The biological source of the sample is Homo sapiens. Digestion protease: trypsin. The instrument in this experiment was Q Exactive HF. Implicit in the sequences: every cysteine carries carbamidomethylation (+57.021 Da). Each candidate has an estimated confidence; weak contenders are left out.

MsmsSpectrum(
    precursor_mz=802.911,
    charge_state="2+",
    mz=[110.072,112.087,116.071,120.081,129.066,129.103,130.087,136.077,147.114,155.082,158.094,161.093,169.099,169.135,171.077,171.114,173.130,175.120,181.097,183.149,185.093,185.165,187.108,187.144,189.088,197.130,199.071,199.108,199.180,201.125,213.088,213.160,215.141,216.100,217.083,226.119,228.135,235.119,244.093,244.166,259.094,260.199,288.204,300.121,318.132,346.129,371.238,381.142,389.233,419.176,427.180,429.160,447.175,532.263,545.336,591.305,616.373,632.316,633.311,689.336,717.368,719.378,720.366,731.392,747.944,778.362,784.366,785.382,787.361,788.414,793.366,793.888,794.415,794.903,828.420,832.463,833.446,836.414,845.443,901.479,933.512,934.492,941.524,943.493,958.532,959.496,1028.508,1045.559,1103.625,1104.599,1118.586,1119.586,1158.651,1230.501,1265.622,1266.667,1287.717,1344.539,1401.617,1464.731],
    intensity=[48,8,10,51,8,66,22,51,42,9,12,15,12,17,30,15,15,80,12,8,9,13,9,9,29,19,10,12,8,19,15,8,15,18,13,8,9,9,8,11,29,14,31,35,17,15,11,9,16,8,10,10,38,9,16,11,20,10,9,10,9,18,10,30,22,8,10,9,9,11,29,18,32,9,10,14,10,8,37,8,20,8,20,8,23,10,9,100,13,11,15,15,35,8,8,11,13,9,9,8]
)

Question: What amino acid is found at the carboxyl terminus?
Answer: That is lysine (K).

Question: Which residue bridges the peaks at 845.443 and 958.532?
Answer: It works out to 113.089, which fits leucine or isoleucine (L/I) (residue mass 113.084).

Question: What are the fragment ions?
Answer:
- y1-18, 129.103
- y1-17, 130.087
- y1, 147.114
- a2, 161.093
- b2-18, 171.077
- b2, 189.088
- AGV internal, 228.135
- DAG internal, 244.093
- y2, 260.199
- b3-18, 300.121
- b3, 318.132
- SEE internal, 346.129
- y3-18, 371.238
- b4-18, 429.160
- b4, 447.175
- y5, 545.336
- y6, 616.373
- y7, 731.392
- y8-17, 828.420
- y8, 845.443
- y9, 958.532
- y10, 1045.559
- y11, 1158.651

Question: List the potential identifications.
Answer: TSEEISLNDAGVELK - firm, 99%

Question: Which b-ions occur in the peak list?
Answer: b2, b3 and b4.